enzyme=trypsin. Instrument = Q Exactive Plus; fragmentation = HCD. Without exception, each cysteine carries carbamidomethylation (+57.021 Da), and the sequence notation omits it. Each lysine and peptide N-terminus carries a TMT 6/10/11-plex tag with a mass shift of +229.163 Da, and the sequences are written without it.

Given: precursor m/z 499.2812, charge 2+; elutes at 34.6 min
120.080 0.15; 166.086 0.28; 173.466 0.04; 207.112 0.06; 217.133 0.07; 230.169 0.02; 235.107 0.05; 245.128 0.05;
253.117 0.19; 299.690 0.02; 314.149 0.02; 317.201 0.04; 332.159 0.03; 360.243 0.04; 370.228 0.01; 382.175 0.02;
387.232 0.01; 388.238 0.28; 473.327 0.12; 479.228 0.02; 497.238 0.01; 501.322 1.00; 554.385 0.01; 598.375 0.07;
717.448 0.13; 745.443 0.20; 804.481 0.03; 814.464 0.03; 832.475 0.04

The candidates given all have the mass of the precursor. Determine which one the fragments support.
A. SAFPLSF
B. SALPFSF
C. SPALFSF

Candidate B: SALPFSF. b and y ions that find a matching peak: 6 for A, 9 for B and 6 for C.

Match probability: 0.99
Fragment ions: b3 501.322, y1 166.086, b2 388.238, b5 745.443, y2 253.117, F immonium 120.080, a5 717.448, a3 473.327, PF-28 internal 217.133, b4 598.375, y2-18 235.107, PF internal 245.128, b6 832.475, a2 360.243, b1 317.201, PFS internal 332.159, a6 804.481, b6-18 814.464, PFS-18 internal 314.149, y4-18 479.228, cleaved tag 230.169, y3-18 382.175, y4 497.238, b2-18 370.228